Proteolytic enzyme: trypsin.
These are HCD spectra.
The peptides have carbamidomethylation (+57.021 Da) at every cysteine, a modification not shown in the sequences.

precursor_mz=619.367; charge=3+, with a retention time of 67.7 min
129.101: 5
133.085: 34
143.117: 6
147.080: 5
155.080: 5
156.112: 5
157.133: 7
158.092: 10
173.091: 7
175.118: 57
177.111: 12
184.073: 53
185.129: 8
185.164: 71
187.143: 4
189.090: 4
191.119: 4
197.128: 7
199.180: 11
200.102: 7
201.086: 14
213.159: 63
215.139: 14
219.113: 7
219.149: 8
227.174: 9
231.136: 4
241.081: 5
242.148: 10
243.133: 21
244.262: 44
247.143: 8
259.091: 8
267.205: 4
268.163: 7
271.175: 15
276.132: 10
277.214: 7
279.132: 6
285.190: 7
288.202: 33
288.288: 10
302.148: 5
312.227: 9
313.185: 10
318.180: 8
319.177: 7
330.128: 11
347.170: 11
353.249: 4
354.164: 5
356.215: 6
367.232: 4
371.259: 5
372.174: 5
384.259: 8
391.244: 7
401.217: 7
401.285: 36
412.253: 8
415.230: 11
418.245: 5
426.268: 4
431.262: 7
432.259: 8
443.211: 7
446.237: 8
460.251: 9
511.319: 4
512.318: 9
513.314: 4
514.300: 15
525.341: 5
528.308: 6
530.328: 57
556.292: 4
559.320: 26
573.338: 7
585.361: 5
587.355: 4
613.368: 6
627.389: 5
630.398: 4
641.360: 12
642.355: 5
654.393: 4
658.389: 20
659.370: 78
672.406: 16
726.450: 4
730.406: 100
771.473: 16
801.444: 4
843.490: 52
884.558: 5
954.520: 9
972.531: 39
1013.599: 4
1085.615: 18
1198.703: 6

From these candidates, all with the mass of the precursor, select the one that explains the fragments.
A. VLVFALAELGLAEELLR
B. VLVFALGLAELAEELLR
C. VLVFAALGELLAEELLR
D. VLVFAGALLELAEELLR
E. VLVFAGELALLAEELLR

Option D.

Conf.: confident
Fragment annotation:
- 175.118: y1
- 288.202: y2
- 401.285: y3
- 659.370: y5
- 730.406: y6
- 843.490: y7
- 972.531: y8
- 1085.615: y9
- 1198.703: y10
- 213.159: b2
- 312.227: b3
- 530.328: b5
- 587.355: b6
- 658.389: b7
- 771.473: b8
- 884.558: b9
- 1013.599: b10
- 158.092: y1-NH3
- 271.175: y2-NH3
- 384.259: y3-NH3
- 641.360: y5-H2O
- 954.520: y8-H2O
- 512.318: b5-H2O
- 185.164: a2
- 630.398: a7
- 613.368: p-H2O³⁺
- 157.133: internal AL-CO
- 173.091: internal AE-CO
- 185.129: internal AL
- 191.119: internal FA-CO
- 199.180: internal LL-CO
- 200.102: internal AGA
- 201.086: internal AE
- 215.139: internal LE-CO
- 219.113: internal FA
- 219.149: internal VF-CO
- 227.174: internal LL
- 241.081: internal EE-H2O
- 242.148: internal GAL
- 243.133: internal LE
- 247.143: internal VF
- 259.091: internal EE
- 276.132: internal FAG
- 313.185: internal AGAL
- 318.180: internal VFA
- 330.128: internal AEE
- 347.170: internal FAGA
- 354.164: internal EEL-H2O
- 356.215: internal LLE
- 372.174: internal EEL
- 431.262: internal LVFA
- 443.211: internal ELAE